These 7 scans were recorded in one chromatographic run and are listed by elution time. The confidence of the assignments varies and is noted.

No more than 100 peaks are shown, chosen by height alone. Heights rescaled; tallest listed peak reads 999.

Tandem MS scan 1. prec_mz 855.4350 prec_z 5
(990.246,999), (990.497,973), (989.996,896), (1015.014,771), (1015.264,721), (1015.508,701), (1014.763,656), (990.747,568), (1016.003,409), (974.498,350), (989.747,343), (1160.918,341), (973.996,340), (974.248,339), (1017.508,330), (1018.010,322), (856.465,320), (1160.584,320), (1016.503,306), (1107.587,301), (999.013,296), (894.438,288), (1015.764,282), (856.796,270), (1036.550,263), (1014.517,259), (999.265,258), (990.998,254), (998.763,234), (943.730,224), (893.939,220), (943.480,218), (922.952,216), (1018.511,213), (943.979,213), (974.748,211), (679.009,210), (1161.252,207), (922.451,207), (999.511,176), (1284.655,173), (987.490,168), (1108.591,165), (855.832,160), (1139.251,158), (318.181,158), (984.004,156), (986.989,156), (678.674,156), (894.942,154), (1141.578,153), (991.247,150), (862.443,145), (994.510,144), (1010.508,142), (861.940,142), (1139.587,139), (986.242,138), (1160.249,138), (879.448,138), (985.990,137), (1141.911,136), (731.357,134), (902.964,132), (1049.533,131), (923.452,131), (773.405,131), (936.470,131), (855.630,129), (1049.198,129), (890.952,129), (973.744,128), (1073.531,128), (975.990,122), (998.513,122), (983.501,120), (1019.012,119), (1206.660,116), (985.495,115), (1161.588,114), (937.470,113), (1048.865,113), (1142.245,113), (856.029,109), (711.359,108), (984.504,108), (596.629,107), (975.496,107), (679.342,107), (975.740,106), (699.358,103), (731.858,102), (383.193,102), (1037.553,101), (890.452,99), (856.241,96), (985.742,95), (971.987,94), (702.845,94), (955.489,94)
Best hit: AFVGEYKPTHYLLDRENPISVGPLDLQM[Oxidation]H[Carbamidomethyl]YFEHKR
Confidence: 0.25
Next best: AFVGEYKPTHYLLDRENPISVGPLDLQM[Oxidation]HYFEH[Carbamidomethyl]KR, probability 0.10
Same sequence; the site is what is uncertain.
Explained peaks, assuming the first:
mz,ion
318.18,b3
678.67,b17+++
679.01,b17+++ 13C
679.34,b17+++ 13C2
699.36,y5-NH3
731.36,y10++
731.86,y10++ 13C
861.94,y13-CH4SO++
862.44,y13-CH4SO++ 13C
879.45,y6
890.45,y14-CH4SO++
890.95,y14-CH4SO++ 13C
893.94,y13++
894.44,y13++ 13C
894.94,y13++ 13C2
922.45,y14++
922.95,y14++ 13C
923.45,y14++ 13C2
1017.51,b17++
1018.01,b17++ 13C
1018.51,b17++ 13C2
1019.01,b17++ 13C3
1073.53,y7
1160.25,y28+++
1160.58,y28+++ 13C
1160.92,y28+++ 13C2
1161.25,y28+++ 13C3

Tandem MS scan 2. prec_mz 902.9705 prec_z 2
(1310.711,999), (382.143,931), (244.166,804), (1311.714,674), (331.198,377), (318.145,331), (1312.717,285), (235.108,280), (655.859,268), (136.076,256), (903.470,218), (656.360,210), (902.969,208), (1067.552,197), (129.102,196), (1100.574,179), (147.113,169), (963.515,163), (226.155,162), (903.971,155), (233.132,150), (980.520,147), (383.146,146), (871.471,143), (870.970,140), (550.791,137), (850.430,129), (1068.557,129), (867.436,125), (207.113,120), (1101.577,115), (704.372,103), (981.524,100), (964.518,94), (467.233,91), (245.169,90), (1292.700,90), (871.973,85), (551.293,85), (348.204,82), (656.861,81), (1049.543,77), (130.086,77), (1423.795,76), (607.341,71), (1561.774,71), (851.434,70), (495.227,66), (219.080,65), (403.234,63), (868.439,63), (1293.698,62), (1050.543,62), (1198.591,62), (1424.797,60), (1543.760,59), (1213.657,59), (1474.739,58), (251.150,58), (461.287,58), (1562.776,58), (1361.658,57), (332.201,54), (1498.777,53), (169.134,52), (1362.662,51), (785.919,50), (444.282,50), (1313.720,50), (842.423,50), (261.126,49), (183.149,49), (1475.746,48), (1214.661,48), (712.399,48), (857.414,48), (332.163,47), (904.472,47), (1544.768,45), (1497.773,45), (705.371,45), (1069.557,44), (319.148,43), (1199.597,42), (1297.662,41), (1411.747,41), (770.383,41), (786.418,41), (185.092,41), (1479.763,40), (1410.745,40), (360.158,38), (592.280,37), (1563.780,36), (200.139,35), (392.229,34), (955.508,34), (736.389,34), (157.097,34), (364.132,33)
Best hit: YAM[Oxidation]LPLHLNEYLSPK
Confidence: 0.75
Explained peaks:
mz,ion
129.10,y1-H2O
130.09,y1-NH3
136.08,imm. Y
147.11,y1
157.10,internal SP-CO
185.09,internal SP
207.11,a2
219.08,internal AM[Oxidation]
226.16,y2-H2O
233.13,internal M[Oxidation]L-CO
235.11,b2
244.17,y2
245.17,y2 13C
251.15,internal LH
261.13,internal M[Oxidation]L
318.15,b3-CH4SO
319.15,b3-CH4SO 13C
331.20,y3
332.16,internal AM[Oxidation]L
332.20,y3 13C
348.20,internal PLH
364.13,b3-H2O
382.14,b3
383.15,b3 13C
444.28,y4
461.29,internal LPLH
467.23,a4
495.23,b4
550.79,y9++
551.29,y9++ 13C
592.28,b5
607.34,y5
655.86,y11++
656.36,y11++ 13C
656.86,y11++ 13C2
704.37,internal PLHLNE
705.37,internal PLHLNE 13C
712.40,y12++
736.39,y6
785.92,y13++
786.42,y13++ 13C
842.42,b7
850.43,y7
851.43,y7 13C
870.97,parent-CH4SO++
871.47,parent-CH4SO++ 13C
871.97,parent-CH4SO++ 13C2
902.97,parent++
903.47,parent++ 13C
903.97,parent++ 13C2
904.47,parent++ 13C3
955.51,b8
963.52,y8
964.52,y8 13C
1100.57,y9
1101.58,y9 13C
1198.59,b10
1199.60,b10 13C
1213.66,y10
1214.66,y10 13C
1292.70,y11-H2O
1293.70,y11-H2O 13C
1297.66,b11-CH4SO
1310.71,y11
1311.71,y11 13C
1312.72,y11 13C2
1313.72,y11 13C3
1361.66,b11
1362.66,b11 13C
1410.75,b12-CH4SO
1411.75,b12-CH4SO 13C
1423.80,y12
1424.80,y12 13C
1474.74,b12
1475.75,b12 13C
1497.77,b13-CH4SO
1498.78,b13-CH4SO 13C
1543.76,b13-H2O
1544.77,b13-H2O 13C
1561.77,b13
1562.78,b13 13C
1563.78,b13 13C2

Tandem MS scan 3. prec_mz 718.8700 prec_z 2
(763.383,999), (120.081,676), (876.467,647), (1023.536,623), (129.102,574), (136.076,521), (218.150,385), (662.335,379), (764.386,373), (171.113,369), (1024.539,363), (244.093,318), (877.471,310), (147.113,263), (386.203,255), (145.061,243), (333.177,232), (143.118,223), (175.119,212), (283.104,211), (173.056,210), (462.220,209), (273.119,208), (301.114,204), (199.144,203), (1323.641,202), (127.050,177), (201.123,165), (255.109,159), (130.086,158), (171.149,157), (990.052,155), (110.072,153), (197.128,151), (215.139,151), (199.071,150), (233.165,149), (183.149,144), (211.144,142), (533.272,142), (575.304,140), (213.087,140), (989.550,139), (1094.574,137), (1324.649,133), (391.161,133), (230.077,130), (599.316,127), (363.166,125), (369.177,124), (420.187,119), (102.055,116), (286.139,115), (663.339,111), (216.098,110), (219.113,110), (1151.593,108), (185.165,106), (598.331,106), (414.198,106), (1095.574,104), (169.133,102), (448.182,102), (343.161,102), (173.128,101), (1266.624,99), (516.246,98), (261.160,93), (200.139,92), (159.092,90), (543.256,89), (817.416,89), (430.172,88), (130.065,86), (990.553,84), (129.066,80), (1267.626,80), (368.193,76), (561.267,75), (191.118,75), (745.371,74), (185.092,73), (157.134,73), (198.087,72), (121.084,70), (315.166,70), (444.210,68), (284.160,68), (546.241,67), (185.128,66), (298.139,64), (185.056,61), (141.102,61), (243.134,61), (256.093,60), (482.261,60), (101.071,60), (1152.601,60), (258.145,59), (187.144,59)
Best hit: LGN[Deamidated]GAFITSLEDAK
Confidence: 0.99
Calculated mass: 1435.7195 Da
Precursor error: +4.2 ppm
Order taken from the database: none
Explained peaks:
mz,ion
101.07,internal GA-CO
102.06,imm. E
120.08,imm. F
121.08,imm. F 13C
129.07,internal GA
129.10,y1-H2O
130.09,y1-NH3
143.12,a2
145.06,internal GN[Deamidated]-CO
147.11,y1
171.11,b2
173.06,internal GN[Deamidated]
187.14,internal IT-CO
191.12,internal AF-CO
197.13,internal IT-H2O
200.14,y2-H2O
201.12,y2-NH3
215.14,internal IT
218.15,y2
219.11,internal AF
230.08,internal GN[Deamidated]G
233.17,internal FI-CO
243.13,internal LE
244.09,internal N[Deamidated]GA
258.15,a3
261.16,internal FI
286.14,b3
301.11,internal GN[Deamidated]GA
315.17,y3-H2O
333.18,y3
343.16,b4
386.20,a5
391.16,internal N[Deamidated]GAF
414.20,b5
444.21,y4-H2O
462.22,y4
533.27,a6
543.26,b6-H2O
561.27,b6
575.30,y5
662.34,y6
663.34,y6 13C
745.37,y7-H2O
763.38,y7
764.39,y7 13C
876.47,y8
877.47,y8 13C
1023.54,y9
1024.54,y9 13C
1094.57,y10
1095.57,y10 13C
1151.59,y11
1152.60,y11 13C
1266.62,y12
1267.63,y12 13C
1323.64,y13
1324.65,y13 13C

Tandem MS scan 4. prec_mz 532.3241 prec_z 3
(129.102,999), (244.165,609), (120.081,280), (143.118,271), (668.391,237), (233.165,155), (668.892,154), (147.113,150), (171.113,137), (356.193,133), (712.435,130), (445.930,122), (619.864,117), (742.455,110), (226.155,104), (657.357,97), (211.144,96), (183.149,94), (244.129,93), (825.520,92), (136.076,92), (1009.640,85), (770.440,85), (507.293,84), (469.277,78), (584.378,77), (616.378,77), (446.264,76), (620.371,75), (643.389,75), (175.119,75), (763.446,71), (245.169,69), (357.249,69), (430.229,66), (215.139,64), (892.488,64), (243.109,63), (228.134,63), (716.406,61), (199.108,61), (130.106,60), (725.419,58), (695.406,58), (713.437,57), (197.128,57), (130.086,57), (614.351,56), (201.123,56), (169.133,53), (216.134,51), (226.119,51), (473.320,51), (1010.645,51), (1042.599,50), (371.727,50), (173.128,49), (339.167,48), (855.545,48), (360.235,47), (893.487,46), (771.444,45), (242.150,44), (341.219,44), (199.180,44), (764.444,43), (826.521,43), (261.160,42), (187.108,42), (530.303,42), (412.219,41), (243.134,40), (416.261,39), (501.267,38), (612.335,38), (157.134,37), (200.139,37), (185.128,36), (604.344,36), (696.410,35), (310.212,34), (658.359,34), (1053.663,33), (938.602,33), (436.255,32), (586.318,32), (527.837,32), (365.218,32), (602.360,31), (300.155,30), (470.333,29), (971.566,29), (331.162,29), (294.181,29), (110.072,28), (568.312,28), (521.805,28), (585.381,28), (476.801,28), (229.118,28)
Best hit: [Carbamidomethyl]-VSDKVALLQNLLPK
Confidence: 0.65
Next best: VSDK[Carbamidomethyl]VALLQNLLPK, probability 0.05
Same sequence; the site is what is uncertain.
Explained peaks, assuming the first:
mz,ion
129.10,a1
130.09,y1-NH3
130.11,a1 13C
143.12,internal VA-CO
147.11,y1
157.13,internal AL-CO
171.11,internal VA
183.15,internal LP-CO
185.13,internal AL
200.14,internal NL-CO
211.14,internal LP
216.13,a2
226.12,b2-H2O
226.16,y2-H2O
228.13,internal NL
242.15,internal LQ
243.11,internal QN
244.13,b2
244.17,y2
245.17,y2 13C
331.16,a3
341.22,internal NLL
356.19,internal LQN
357.25,y3
430.23,internal SDKV
469.28,internal LLQN
470.33,y4
568.31,b5-H2O
584.38,y5
585.38,y5 13C
586.32,b5
619.86,b11++
620.37,b11++ 13C
657.36,b6
658.36,b6 13C
695.41,y6-NH3
696.41,y6-NH3 13C
712.44,y6
713.44,y6 13C
770.44,b7
771.44,b7 13C
825.52,y7
826.52,y7 13C
938.60,y8
1009.64,y9
1010.65,y9 13C

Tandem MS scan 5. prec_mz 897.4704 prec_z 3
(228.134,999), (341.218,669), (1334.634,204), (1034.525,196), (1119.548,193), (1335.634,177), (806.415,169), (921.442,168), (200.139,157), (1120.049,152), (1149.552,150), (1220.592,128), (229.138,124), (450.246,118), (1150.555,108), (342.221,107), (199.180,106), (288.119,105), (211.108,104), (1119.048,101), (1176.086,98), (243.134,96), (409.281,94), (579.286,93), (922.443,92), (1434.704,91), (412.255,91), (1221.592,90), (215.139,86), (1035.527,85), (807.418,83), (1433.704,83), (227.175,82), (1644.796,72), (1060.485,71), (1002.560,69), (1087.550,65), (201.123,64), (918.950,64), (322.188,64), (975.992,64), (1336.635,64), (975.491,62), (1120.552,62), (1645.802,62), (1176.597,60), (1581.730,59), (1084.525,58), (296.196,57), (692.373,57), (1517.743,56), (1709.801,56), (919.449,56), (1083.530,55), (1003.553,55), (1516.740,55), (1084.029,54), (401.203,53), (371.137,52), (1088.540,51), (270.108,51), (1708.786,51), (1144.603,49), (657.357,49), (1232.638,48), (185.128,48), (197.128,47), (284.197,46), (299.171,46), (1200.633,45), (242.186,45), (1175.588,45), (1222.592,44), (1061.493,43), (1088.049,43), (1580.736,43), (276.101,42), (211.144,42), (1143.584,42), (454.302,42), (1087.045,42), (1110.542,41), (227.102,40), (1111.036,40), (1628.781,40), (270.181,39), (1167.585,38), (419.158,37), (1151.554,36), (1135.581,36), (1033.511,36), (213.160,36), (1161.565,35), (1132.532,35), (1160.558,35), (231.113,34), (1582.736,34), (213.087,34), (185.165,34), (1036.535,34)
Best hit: no reliable match

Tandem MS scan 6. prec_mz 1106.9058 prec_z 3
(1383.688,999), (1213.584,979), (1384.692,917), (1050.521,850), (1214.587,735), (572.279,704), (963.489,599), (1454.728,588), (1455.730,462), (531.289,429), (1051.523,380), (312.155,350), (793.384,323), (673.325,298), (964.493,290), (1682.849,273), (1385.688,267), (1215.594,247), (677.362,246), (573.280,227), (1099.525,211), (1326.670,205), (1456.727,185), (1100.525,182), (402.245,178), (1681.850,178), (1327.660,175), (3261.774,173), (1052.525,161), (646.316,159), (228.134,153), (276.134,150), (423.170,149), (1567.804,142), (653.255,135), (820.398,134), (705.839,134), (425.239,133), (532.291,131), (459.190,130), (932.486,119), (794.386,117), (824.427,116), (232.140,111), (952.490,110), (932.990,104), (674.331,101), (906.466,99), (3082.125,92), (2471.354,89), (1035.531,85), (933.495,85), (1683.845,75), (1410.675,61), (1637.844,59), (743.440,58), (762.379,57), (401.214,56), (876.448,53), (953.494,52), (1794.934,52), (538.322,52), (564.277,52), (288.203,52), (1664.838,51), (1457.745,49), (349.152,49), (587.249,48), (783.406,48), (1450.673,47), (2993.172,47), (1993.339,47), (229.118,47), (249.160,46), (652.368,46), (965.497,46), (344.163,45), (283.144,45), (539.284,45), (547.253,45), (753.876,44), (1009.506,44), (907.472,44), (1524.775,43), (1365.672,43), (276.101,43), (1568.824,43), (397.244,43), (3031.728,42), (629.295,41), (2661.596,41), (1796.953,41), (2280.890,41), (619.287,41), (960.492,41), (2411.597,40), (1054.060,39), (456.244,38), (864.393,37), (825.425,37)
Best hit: SKGQYIFQM[Oxidation]PVDIINLAGLYSGIFDENLR isolated at M+1
Confidence: 0.99
Calculated mass: 3316.6802 Da
Order taken from the database: S1-Q4, P10-D12, L28-R29
Explained peaks:
mz,ion
228.13,internal IN
229.12,internal DI
276.10,internal QM[Oxidation]
276.13,internal FQ
288.20,y2
312.16,internal PVD
344.16,internal M[Oxidation]PV
349.15,internal GQY
401.21,b4
402.25,y3
423.17,internal FQM[Oxidation]
425.24,internal PVDI
456.24,internal DIIN
459.19,internal M[Oxidation]PVD
531.29,y4
532.29,y4 13C
538.32,internal PVDII
547.25,b5-NH3
564.28,b5
646.32,y5
652.37,internal PVDIIN
677.36,b6
705.84,b12++
762.38,b13++
793.38,y6
794.39,y6 13C
824.43,b7
825.43,b7 13C
906.47,y7
907.47,y7 13C
932.49,b16++
932.99,b16++ 13C
933.50,b16++ 13C2
952.49,b8
953.49,b8 13C
963.49,y8
964.49,y8 13C
965.50,y8 13C2
1035.53,b9-CH4SO
1050.52,y9
1051.52,y9 13C
1052.53,y9 13C2
1099.53,b9
1100.53,b9 13C
1213.58,y10
1214.59,y10 13C
1215.59,y10 13C2
1326.67,y11
1365.67,y12-H2O
1383.69,y12
1384.69,y12 13C
1385.69,y12 13C2
1410.68,b12
1454.73,y13
1455.73,y13 13C
1456.73,y13 13C2
1567.80,y14
1664.84,y15-NH3
1681.85,y15
1682.85,y15 13C
1683.85,y15 13C2
1794.93,y16

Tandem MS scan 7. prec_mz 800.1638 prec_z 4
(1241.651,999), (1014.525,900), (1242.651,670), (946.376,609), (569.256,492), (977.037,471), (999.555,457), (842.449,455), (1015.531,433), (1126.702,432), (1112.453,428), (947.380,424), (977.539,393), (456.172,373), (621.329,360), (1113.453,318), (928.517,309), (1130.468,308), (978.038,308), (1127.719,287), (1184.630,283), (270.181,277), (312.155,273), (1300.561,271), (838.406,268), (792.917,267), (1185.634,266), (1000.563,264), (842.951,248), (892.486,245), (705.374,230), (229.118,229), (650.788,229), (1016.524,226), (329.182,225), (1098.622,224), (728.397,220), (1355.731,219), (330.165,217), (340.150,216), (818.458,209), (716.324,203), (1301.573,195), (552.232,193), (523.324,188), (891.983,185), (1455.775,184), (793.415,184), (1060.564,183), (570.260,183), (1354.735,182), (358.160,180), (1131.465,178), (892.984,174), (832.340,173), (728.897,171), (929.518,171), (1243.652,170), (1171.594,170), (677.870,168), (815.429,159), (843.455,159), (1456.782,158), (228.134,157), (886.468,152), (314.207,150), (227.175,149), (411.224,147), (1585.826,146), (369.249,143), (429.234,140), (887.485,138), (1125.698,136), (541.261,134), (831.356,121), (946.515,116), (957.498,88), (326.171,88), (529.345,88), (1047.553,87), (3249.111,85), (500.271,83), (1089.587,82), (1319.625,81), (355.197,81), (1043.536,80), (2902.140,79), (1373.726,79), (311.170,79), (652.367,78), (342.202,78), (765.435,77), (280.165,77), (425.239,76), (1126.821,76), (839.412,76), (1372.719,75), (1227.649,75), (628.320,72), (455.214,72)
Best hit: NPDEIFDDPSIGIVVETIGGIGAAYEFTKK isolated at M+2
Confidence: 0.98
Calculated mass: 3194.6023 Da
Order taken from the database: N1-E4, P9-S10, G20-I21, F27-K30
Explained peaks:
mz,ion
228.13,internal IGG
229.12,internal VE
270.18,internal GIV
312.16,internal VET-H2O
329.18,internal TIGG
330.17,internal VET
340.15,internal DEI-H2O
355.20,internal PSIG
358.16,internal DEI
369.25,internal GIVV
429.23,internal VVET
455.21,internal PDEI
456.17,b4
523.32,y4
541.26,a5
552.23,b5-NH3
569.26,b5
570.26,b5 13C
621.33,y12++
652.37,y5
677.87,y13++
716.32,b6
728.40,y14++
728.90,y14++ 13C
792.92,y15++
793.42,y15++ 13C
815.43,y6
831.36,b7
842.45,y16++
842.95,y16++ 13C
843.46,y16++ 13C2
886.47,y7
891.98,y17++
892.49,y17++ 13C
892.98,y17++ 13C2
946.38,b8
947.38,b8 13C
957.50,y8
977.04,y19++
977.54,y19++ 13C
978.04,y19++ 13C2
1014.53,y9
1015.53,y9 13C
1112.45,b10-H2O
1113.45,b10-H2O 13C
1130.47,b10
1131.47,b10 13C
1184.63,y11
1185.63,y11 13C
1241.65,y12
1242.65,y12 13C
1243.65,y12 13C2
1300.56,b12
1301.57,b12 13C
1354.74,y13
1355.73,y13 13C
1455.78,y14
1456.78,y14 13C

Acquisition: A cellulose-degrading, methane-producing microbial consortium (SEM1b) enriched from a biogas reactor was grown on spruce cellulose and sampled over its life cycle at eight time points in triplicate flasks. Metaproteomics, with metatranscriptomics and metabolomics, was used to estimate absolute protein and RNA levels and protein-to-RNA ratios per population over time. Experimental condition: organism: SEM1b microbial consortium (Ruminiclostridium thermocellum, Coprothermobacter proteolyticus, Methanothermobacter thermautotrophicus and others); material: cells from culture; medium: spruce cellulose medium; time: 23 h. Protein cleavage by trypsin. Fragmentation: HCD; instrument: Q Exactive.